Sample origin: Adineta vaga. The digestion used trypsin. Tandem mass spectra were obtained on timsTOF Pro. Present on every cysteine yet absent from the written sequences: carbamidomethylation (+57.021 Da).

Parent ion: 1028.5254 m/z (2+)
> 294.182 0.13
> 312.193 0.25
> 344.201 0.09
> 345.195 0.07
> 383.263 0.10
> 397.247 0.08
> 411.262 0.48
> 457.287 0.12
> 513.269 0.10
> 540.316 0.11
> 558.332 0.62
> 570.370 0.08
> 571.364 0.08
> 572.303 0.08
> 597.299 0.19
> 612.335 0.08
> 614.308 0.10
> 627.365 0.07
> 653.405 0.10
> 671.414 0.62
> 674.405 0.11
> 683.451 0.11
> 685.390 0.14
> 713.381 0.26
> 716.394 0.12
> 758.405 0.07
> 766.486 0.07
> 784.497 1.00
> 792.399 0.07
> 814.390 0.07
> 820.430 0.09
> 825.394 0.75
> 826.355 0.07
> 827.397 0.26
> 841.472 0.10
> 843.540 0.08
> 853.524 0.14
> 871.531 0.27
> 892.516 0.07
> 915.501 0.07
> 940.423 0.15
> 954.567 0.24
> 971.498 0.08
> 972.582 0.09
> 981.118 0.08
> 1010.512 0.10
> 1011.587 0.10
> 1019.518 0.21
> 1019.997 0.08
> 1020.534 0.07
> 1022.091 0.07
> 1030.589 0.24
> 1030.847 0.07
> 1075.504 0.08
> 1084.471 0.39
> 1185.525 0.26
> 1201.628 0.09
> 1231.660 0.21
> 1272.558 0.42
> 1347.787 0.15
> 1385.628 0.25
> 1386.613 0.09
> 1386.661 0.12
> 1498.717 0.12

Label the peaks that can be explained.
597.30 y_5; 825.39 y_7 +PM; 940.42 y_8 +D; 1084.47 y_10 +GS; 1185.53 y_11 +T; 1272.56 y_12 +S; 1385.63 y_13 +L; 1498.72 y_14 +I; 312.19 b_3 +TPL; 411.26 b_4 +V; 558.33 b_5 +F; 671.41 b_6 +I; 784.50 b_7 +L; 871.53 b_8 +S; 972.58 b_9 +T; 1231.66 b_12 +GSD; 814.39 y_15-H2O++; 294.18 b_3-H2O; 540.32 b_5-H2O; 653.41 b_6-H2O; 766.49 b_7-H2O; 853.52 b_8-H2O; 954.57 b_9-H2O; 1011.59 b_10-H2O; 843.54 a_8; 1019.52 p-H2O++; 570.37 internal PLVFI; 683.45 internal PLVFIL

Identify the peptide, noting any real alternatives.
* TPLVFILSTGSDPMSSFTR (almost certain)

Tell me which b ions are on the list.
b3, b4, b5, b6, b7, b8, b9 and b12.

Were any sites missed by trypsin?
No, none.